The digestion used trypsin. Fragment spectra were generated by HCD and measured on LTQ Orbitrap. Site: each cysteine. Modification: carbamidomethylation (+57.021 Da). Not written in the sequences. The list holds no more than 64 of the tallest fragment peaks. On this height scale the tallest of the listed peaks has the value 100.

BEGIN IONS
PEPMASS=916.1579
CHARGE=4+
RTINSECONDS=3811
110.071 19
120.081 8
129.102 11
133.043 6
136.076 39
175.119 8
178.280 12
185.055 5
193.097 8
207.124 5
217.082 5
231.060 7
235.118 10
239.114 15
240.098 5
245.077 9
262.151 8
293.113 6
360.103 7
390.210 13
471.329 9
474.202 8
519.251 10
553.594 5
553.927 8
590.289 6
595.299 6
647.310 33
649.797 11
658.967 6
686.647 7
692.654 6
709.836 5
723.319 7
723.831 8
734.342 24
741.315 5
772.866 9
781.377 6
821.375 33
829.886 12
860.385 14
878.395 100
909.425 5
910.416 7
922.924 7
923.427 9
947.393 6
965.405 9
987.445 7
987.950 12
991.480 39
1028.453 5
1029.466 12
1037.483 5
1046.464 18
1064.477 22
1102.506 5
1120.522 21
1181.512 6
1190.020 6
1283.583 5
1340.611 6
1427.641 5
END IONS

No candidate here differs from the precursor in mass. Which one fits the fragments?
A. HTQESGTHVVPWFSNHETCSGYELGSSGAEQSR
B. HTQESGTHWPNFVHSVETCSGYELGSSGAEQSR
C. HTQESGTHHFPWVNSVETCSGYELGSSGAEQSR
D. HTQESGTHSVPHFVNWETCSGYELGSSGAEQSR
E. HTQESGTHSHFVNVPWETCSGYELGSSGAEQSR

The answer is D.

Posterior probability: 99%
Fragment annotation:
175.12	y(1)
262.15	y(2)
390.21	y(3)
519.25	y(4)
590.29	y(5)
647.31	y(6)
734.34	y(7)
821.38	y(8)
878.40	y(9)
991.48	y(10)
1120.52	y(11)
1283.58	y(12)
1340.61	y(13)
1427.64	y(14)
239.11	b(2)
741.32	b(7)
965.41	b(9)
1064.48	b(10)
649.80	b(12)(2+)
772.87	b(14)(2+)
829.89	b(15)(2+)
553.59	b(15)(3+)
922.92	b(16)(2+)
987.45	b(17)(2+)
1190.02	b(21)(2+)
860.39	y(9)-18
1102.51	y(11)-18
240.10	b(4)-17(2+)
947.39	b(9)-18
474.20	b(9)-18(2+)
1046.46	b(10)-18
1029.47	b(18)-17(2+)
207.12	internal-PH-28
217.08	internal-ES
235.12	internal-PH
293.11	internal-YE
595.30	internal-PHFVN
781.38	internal-PHFVNW
110.07	imm(H)
120.08	imm(F)
133.04	imm(C(cam))
136.08	imm(Y)
553.93	b(15)(3+) iso1
923.43	b(16)(2+) iso1
987.95	b(17)(2+) iso1